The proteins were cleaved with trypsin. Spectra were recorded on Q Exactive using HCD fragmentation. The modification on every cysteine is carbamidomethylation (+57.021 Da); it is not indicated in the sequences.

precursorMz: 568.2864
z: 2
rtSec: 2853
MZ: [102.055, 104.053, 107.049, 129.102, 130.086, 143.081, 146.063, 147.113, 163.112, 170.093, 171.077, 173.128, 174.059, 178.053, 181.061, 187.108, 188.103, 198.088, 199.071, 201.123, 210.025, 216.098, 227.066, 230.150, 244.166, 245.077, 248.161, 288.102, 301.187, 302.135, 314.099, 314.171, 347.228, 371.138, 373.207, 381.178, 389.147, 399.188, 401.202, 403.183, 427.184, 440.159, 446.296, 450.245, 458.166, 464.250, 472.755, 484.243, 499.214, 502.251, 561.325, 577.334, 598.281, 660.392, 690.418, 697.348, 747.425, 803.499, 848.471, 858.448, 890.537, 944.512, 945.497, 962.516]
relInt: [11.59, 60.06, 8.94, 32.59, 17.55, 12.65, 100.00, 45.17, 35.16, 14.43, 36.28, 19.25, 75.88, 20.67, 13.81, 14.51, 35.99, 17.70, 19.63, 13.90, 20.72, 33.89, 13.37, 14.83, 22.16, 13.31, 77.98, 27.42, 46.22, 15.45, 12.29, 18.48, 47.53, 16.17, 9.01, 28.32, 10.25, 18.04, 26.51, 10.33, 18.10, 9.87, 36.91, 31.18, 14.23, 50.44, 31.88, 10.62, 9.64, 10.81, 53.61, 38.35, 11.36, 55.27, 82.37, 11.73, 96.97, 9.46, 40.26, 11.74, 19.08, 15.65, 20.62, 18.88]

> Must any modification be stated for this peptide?
Yes. Present: acetylation on the N-terminus.

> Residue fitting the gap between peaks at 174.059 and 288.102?
It works out to 114.043, which fits asparagine (N) (residue mass 114.043).

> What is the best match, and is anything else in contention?
[+42.0106]-MNTSVDVVTK
How sure: 99%
Other possibilities: n/a

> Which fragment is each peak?
146.063 [a1] | 747.425 [y7] | 248.161 [y2] | 174.059 [b1] | 104.053 [imm M] | 660.392 [y6] | 561.325 [y5] | 347.228 [y3] | 147.113 [y1] | 848.471 [y8] | 446.296 [y4] | 188.103 [internal NT-CO] | 216.098 [internal NT] | 129.102 [y1-H2O] | 472.755 [y9-H2O++] | 288.102 [b2] | 401.202 [internal SVDV] | 945.497 [y9-NH3] | 173.128 [internal VT-CO] | 962.516 [y9] | 314.171 [internal VDV] | 198.088 [internal NT-H2O] | 130.086 [y1-NH3] | 371.138 [b3-H2O] | 944.512 [y9-H2O] | 302.135 [internal SVD] | 230.150 [y2-H2O] | 187.108 [internal SV] | 458.166 [b4-H2O] | 201.123 [internal VT] | 403.183 [internal TSVD] | 389.147 [b3]

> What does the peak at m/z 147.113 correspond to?
m/z: 147.113 | Ion: y1 | Description: the last residue (K), charge 1+